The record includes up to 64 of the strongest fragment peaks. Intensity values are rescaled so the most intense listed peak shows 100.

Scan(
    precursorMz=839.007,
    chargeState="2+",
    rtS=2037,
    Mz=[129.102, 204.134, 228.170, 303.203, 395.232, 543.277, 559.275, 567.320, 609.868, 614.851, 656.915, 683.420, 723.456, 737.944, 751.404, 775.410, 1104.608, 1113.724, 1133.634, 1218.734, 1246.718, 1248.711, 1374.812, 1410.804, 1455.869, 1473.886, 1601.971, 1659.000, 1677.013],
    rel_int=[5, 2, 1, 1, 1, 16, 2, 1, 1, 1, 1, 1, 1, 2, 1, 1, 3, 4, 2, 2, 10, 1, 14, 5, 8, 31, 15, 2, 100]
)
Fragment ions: 204.134 -> y2; 303.203 -> y3; 567.320 -> b10^2; 614.851 -> b11-H2O^2; 683.420 -> b6; 1133.634 -> b10; 1246.718 -> b11; 1374.812 -> b12; 1455.869 -> b13-H2O; 1473.886 -> b13; 1601.971 -> b14; 1677.013 -> p
Candidate: LKGRLDYLSSLKVKG, 0.90
Modified residues: none
Elemental formula: C76H133N21O21
Share of listed intensity explained: 79%
Backbone bonds with an ion: 6 of 14
Taxon: Homo sapiens
Measured neutral mass: 1675.999 Da
Order taken from the database: L1-D6, Y7-S10

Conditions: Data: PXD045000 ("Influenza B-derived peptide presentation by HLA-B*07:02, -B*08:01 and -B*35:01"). The sample under study is from Homo sapiens. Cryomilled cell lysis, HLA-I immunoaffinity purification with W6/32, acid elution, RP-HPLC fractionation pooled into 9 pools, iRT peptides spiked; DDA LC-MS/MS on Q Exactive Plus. Sample conditions: strain: C1R.B*07:02; material: B-lymphoblastoid cells; genotype: transfected with HLA-B*07:02; treatment: uninfected; extract: HLA class I peptides immunopurified with W6/32 antibody; fraction: pool 9. Note that the peptides were measured with no protease digestion.